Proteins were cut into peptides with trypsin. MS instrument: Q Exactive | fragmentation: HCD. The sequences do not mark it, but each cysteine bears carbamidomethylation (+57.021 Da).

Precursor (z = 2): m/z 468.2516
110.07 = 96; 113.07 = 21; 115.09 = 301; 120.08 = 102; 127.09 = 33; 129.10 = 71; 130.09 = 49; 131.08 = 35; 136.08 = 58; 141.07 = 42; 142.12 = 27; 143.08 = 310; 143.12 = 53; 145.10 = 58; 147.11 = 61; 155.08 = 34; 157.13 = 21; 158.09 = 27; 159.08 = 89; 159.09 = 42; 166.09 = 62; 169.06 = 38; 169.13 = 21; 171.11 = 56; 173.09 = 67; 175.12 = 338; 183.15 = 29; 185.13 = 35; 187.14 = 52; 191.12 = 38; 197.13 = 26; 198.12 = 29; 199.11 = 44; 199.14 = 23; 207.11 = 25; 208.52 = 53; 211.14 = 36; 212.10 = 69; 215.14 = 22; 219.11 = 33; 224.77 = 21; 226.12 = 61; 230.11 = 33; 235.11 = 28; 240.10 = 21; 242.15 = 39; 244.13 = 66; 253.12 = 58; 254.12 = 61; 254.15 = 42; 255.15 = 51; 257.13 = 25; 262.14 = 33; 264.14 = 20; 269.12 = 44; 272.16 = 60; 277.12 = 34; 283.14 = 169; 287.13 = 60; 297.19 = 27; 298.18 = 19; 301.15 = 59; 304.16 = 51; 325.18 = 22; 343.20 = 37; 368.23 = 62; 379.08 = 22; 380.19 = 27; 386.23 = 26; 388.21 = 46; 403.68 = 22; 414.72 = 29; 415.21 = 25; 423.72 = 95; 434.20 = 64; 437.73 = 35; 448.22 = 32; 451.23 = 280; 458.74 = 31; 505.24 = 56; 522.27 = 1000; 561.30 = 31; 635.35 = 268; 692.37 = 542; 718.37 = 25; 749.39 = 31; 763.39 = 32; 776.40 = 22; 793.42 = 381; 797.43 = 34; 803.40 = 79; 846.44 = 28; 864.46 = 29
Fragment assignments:
- 175.12: y1 +R
- 304.16: y2 +E
- 451.23: y3 +F
- 522.27: y4 +A
- 635.35: y5 +I
- 692.37: y6 +G
- 793.42: y7 +T
- 864.46: y8 +A
- 143.08: b2 +AA
- 244.13: b3 +T
- 301.15: b4 +G
- 158.09: y1-NH3
- 287.13: y2-NH3
- 434.20: y3-NH3
- 505.24: y4-NH3
- 388.21: y7-H2O²⁺
- 423.72: y8-H2O²⁺
- 226.12: b3-H2O
- 283.14: b4-H2O
- 115.09: a2
- 131.08: internal TG-CO
- 141.07: internal TG-H2O
- 143.12: internal GI-CO
- 145.10: internal AT-CO
- 155.08: internal AT-H2O
- 157.13: internal IA-CO
- 159.08: internal TG
- 171.11: internal GI
- 173.09: internal AT
- 185.13: internal IA
- 191.12: internal AF-CO
- 212.10: internal ATG-H2O
- 219.11: internal AF
- 230.11: internal ATG
- 242.15: internal GIA
- 254.15: internal TGI-H2O
- 272.16: internal TGI
- 277.12: internal FE
- 343.20: internal ATGI
- 120.08: F immonium
Suggested sequence: AATGIAFER - very strong
Modifications: none
Calculated mass: 934.4872 Da
Error: +1.5 ppm
Matched intensity: 73%
Cleavages seen: 8 of 8
Residues the ladder does not order: none